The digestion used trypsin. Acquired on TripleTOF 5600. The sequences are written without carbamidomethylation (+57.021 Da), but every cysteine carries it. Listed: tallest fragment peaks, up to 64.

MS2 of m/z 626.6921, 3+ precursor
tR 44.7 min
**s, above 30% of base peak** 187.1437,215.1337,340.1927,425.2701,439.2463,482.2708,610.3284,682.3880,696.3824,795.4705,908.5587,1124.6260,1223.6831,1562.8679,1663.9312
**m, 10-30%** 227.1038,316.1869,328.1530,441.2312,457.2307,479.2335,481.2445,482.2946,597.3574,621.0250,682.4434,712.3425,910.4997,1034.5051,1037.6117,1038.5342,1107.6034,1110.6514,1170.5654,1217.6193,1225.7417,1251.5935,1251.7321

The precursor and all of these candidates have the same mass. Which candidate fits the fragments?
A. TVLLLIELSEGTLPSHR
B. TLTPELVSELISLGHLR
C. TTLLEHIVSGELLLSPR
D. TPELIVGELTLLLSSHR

Option B, TLTPELVSELISLGHLR.

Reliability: 99%
Assignments: a2 = 187.1437, b2 = 215.1337, b3 = 316.1869, y3 = 425.2701, internal LTPE = 441.2312, y4 = 482.2708, parent-NH3 3+ = 621.0250, y6 = 682.3880, y7 = 795.4705, y8 = 908.5587, y9 = 1037.6117, y10-NH3 = 1107.6034, y10 = 1124.6260, y11 = 1223.6831, y14 = 1562.8679, y15 = 1663.9312